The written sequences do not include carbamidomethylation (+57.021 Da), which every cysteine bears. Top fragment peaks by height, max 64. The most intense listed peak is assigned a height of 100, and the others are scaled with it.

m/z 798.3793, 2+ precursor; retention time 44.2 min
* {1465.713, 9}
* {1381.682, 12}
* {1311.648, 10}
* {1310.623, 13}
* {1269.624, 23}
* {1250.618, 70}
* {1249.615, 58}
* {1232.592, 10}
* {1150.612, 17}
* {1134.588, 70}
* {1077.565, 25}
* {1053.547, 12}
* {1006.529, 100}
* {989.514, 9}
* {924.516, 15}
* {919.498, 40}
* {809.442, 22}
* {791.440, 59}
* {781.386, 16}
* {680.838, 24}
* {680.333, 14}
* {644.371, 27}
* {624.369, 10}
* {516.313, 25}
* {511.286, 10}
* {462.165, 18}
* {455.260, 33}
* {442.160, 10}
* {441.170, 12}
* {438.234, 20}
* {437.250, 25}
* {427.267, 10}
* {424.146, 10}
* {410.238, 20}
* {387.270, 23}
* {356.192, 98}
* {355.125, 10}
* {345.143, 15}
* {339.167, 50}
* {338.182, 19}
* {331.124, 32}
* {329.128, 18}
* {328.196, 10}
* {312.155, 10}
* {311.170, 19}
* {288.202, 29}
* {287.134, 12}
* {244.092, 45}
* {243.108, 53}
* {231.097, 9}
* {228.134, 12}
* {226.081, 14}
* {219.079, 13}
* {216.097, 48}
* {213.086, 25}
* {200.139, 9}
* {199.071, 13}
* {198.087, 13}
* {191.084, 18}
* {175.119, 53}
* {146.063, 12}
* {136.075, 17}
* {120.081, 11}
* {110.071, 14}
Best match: MSQDGASQFQEVIR (confidence 99%)
Modifications: none
Molecular formula: C66H106N20O24S
Share of listed intensity explained: 53%
Cleavages seen: 12 of 13
Source protein: UTP--glucose-1-phosphate uridylyltransferase (UGP2, Q16851)
Observed mass: 1594.744 Da
Order not fixed by the main ion series: M1-S2
Peak labels: y8 at 1006.53; y11 13C at 1250.62; y10 at 1134.59; y6 at 791.44; y11 at 1249.62; y1 at 175.12; int SQ at 216.10; int QD at 244.09; y7 at 919.50; int SQD at 331.12; y2 at 288.20; y5 at 644.37; y4 at 516.31; y9 at 1077.57; y3 at 387.27; a2 at 191.08; b3-H2O at 329.13; b4 at 462.17; y12-H2O++ at 680.33; int SQ-H2O at 198.09; b2 at 219.08; int ASQ at 287.13; immonium F at 120.08; y11-NH3 at 1232.59

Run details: The sample was prepared from Homo sapiens. Sample details: strain: HCA2-hTert; material: primary fibroblasts; genotype: ATG5 knockout; treatment: heavy SILAC labeling (13C6 Arg, 13C6 Lys); time: 4 days of labeling; medium: SILAC MEM with 15% dialyzed FBS; setting: confluent quiescent culture; fraction: 3. Fragmentation = HCD.